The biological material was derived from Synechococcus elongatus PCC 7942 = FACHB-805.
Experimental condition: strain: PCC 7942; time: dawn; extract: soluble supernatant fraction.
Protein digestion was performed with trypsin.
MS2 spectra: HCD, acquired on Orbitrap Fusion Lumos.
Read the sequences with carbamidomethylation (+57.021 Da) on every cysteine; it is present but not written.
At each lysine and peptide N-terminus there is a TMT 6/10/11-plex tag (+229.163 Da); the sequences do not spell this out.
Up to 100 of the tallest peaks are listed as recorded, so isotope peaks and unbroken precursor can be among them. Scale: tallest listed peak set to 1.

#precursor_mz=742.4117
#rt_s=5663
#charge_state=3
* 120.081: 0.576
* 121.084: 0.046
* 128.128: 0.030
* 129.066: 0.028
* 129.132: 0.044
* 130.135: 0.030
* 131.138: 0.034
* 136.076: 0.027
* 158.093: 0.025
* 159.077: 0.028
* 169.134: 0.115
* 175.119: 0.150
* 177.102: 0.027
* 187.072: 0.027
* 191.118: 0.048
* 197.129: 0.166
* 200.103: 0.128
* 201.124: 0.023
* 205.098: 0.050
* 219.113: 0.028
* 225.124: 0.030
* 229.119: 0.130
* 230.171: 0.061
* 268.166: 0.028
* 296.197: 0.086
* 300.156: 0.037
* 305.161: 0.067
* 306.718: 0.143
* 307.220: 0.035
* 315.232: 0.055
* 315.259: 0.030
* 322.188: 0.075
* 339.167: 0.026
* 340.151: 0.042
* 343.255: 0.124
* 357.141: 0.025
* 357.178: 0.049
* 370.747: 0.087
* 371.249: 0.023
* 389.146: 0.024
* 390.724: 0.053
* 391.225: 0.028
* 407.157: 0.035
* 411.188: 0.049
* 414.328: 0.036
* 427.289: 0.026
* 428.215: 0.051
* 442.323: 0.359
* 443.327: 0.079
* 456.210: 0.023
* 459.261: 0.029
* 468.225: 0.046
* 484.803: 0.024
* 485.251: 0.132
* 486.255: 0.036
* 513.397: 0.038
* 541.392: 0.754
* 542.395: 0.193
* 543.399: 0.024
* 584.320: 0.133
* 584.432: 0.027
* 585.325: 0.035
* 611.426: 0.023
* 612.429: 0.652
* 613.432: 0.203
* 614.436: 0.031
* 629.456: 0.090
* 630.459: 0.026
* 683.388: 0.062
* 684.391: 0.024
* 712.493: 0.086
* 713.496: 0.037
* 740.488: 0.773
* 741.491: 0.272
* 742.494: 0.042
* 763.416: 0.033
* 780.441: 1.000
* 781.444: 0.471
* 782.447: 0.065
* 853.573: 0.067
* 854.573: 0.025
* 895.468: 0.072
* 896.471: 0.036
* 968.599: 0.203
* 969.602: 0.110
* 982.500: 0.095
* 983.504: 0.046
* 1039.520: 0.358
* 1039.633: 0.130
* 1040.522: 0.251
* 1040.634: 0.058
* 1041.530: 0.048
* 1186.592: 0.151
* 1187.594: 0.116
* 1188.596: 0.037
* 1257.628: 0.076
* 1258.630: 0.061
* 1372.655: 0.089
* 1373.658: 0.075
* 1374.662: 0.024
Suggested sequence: LVVAQIDAFGSDPVVYFR
Probability: 99%
PTMs: only the fixed ones; Elemental formula: C102[13C]4H162N23[15N]O28; Error: +1.7 ppm; Explained intensity: 93%; Backbone bonds with an ion: 17 of 17; Measured neutral mass: 2224.213 Da
Annotation: imm F at 120.081, imm F M+1 at 121.084, reporter ion at 128.128, reporter ion at 129.132, reporter ion at 130.135, reporter ion at 131.138, imm Y at 136.076, y1-NH3 at 158.093, internal-DA-CO at 159.077, internal-PV-CO at 169.134, y1 at 175.119, internal-FG-CO at 177.102, internal-DA at 187.072, internal-AF-CO at 191.118, internal-PV at 197.129, internal-AQ at 200.103, internal-ID-CO at 201.124, internal-FG at 205.098, internal-AF at 219.113, internal-ID at 229.119, whole tag at 230.171, internal-PVV at 296.197, internal-IDA at 300.156, y2-NH3 at 305.161, a1 at 315.259, y2 at 322.188, b1 at 343.255, internal-GSDP at 357.141, internal-QID at 357.178, y6++ at 390.724, y6++ M+1 at 391.225, internal-FGSD at 407.157, a2 at 414.328, internal-AQID at 428.215, b2 at 442.323, b2 M+1 at 443.327, internal-PVVY at 459.261, y3-NH3 at 468.225, y3 at 485.251, y3 M+1 at 486.255, a3 at 513.397, b3 at 541.392, b3 M+1 at 542.395, b3 M+2 at 543.399, y4 at 584.320, a4 at 584.432, y4 M+1 at 585.325, b4 at 612.429, b4 M+1 at 613.432, b4 M+2 at 614.436, y5 at 683.388, y5 M+1 at 684.391, a5 at 712.493, a5 M+1 at 713.496, b5 at 740.488, b5 M+1 at 741.491, b5 M+2 at 742.494, y6-NH3 at 763.416, y6 at 780.441, y6 M+1 at 781.444, y6 M+2 at 782.447, b6 at 853.573, b6 M+1 at 854.573, y7 at 895.468, y7 M+1 at 896.471, b7 at 968.599, b7 M+1 at 969.602, y8 at 982.500, y8 M+1 at 983.504, y9 at 1039.520, b8 at 1039.633, y9 M+1 at 1040.522, b8 M+1 at 1040.634, y9 M+2 at 1041.530, y10 at 1186.592, y10 M+1 at 1187.594, y10 M+2 at 1188.596, y11 at 1257.628, y11 M+1 at 1258.630, y12 at 1372.655, y12 M+1 at 1373.658, y12 M+2 at 1374.662